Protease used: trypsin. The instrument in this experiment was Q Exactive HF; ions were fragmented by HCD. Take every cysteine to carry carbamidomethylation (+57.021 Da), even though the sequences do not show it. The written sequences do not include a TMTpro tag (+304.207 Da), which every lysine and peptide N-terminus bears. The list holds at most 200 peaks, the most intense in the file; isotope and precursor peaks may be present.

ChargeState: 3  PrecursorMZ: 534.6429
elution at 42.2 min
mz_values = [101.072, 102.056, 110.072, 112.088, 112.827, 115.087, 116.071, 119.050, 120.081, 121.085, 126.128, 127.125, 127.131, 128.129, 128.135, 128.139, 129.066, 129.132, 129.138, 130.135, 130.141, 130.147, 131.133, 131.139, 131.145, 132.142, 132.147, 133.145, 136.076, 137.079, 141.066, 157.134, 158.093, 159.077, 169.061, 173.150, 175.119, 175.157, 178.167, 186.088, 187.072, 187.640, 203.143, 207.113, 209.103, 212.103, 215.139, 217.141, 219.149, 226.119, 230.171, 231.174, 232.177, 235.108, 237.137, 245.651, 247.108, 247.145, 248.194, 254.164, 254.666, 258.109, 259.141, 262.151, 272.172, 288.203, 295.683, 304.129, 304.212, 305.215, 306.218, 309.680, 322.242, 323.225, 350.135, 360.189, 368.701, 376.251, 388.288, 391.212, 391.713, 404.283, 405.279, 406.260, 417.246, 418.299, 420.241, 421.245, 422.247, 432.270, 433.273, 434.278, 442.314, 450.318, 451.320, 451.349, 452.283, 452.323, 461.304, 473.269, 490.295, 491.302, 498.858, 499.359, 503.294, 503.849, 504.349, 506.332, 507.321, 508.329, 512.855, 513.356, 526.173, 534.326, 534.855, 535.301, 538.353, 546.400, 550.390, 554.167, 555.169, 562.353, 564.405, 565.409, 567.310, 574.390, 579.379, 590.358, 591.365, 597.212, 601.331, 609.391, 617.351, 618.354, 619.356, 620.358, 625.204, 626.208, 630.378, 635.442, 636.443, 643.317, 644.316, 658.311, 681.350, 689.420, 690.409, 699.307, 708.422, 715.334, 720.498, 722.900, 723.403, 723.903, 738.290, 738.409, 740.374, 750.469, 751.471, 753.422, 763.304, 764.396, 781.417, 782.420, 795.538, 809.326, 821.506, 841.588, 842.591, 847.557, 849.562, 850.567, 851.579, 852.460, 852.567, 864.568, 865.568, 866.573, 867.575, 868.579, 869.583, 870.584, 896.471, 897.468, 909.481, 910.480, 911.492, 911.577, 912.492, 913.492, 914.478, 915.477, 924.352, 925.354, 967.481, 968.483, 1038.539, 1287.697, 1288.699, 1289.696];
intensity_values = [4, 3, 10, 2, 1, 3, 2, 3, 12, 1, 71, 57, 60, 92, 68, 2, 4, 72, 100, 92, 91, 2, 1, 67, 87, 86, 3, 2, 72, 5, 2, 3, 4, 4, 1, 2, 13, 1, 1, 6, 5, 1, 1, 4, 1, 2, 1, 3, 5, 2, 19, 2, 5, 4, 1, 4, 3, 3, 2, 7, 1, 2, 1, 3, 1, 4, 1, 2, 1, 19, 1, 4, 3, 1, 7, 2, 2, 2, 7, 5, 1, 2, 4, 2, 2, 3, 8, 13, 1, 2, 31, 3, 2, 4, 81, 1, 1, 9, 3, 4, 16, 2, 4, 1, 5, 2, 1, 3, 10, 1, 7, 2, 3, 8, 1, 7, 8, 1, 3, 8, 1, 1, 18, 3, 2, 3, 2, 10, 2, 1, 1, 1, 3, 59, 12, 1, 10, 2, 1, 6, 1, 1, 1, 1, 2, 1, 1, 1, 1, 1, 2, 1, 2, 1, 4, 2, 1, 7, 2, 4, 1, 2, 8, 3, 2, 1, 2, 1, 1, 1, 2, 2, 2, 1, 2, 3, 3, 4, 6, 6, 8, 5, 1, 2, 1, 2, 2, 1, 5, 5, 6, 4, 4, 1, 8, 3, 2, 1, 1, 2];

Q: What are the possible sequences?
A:
#1 QGQYADAIK, very strong

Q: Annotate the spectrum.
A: 129.14 is tag reporter; 130.14 is tag reporter; 128.13 is tag reporter; 130.14 is tag reporter; 131.15 is tag reporter; 132.14 is tag reporter; 451.32 is y1; 129.13 is tag reporter; 136.08 is Y immonium; 126.13 is tag reporter; 128.14 is tag reporter; 131.14 is tag reporter; 127.13 is tag reporter; 618.35 is b3; 127.13 is tag reporter; 433.27 is b1; 305.22 is whole tag; 564.41 is y2; 490.30 is b2; 619.36 is b3 13C; 590.36 is a3; 452.32 is y1 13C; 781.42 is b4; 967.48 is b6; 350.14 is int YAD; 750.47 is y4; 635.44 is y3; 186.09 is int GQ; 187.07 is int AD; 137.08 is Y immonium 13C; 207.11 is int YA-CO; 101.07 is Q immonium; 235.11 is int YA; 473.27 is b2-NH3; 159.08 is int AD-CO; 405.28 is a1; 158.09 is int GQ-CO; 753.42 is a4; 565.41 is y2 13C; 132.15 is tag reporter; 782.42 is b4 13C; 434.28 is b1 13C; 968.48 is b6 13C; 764.40 is b4-NH3; 258.11 is int ADA; 133.15 is tag reporter; 821.51 is y5; 591.37 is a3 13C; 128.14 is tag reporter; 130.15 is tag reporter; 751.47 is y4 13C; 491.30 is b2 13C; 620.36 is b3 13C2; 636.44 is y3 13C; 852.46 is b5; 306.22 is whole tag 13C; 601.33 is b3-NH3; 131.13 is tag reporter

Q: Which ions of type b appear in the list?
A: b1, b2, b3, b4, b5 and b6.

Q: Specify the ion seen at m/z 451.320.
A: You are looking at y1 at m/z 451.320, which corresponds to the last residue (K), charge 1+.

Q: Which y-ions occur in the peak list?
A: y1, y2, y3, y4 and y5.